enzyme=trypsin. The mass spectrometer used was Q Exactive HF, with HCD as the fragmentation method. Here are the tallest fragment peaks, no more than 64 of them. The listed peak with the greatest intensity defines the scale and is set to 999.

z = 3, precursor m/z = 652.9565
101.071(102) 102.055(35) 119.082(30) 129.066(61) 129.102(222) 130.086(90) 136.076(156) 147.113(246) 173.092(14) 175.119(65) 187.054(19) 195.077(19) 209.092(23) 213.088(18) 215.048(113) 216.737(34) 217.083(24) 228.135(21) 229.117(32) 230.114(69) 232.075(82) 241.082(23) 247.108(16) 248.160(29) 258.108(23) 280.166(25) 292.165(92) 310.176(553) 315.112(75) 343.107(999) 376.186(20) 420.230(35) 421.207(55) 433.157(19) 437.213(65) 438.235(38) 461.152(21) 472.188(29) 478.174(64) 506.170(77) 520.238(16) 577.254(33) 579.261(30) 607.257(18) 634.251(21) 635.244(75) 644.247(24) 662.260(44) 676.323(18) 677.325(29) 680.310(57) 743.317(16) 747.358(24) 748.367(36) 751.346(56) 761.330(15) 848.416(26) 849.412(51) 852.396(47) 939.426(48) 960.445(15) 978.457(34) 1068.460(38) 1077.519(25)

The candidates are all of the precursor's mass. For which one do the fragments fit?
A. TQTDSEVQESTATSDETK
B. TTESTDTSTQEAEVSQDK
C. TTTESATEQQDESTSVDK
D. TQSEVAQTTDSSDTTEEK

A, sequence TQTDSEVQESTATSDETK. How many b and y ions match? 11 for A, 2 for B, 1 for C and 3 for D.

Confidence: 0.99
Annotated peaks:
m/z 101.071: imm(Q)
m/z 102.055: imm(E)
m/z 129.102: y1-H2O
m/z 130.086: y1-NH3
m/z 147.113: y1
m/z 213.088: b2-NH3
m/z 230.114: b2
m/z 248.160: y2
m/z 579.261: y5
m/z 644.247: b6-H2O
m/z 662.260: b6
m/z 680.310: y6
m/z 743.317: b7-H2O
m/z 751.346: y7
m/z 761.330: b7
m/z 852.396: y8
m/z 939.426: y9
m/z 1068.460: y10
Probable second peptide in the scan: EPVETAVDNNSK, 2+, precursor 651.81. Ions: y5 577.254, y6 676.323, y7 747.358, y8 848.416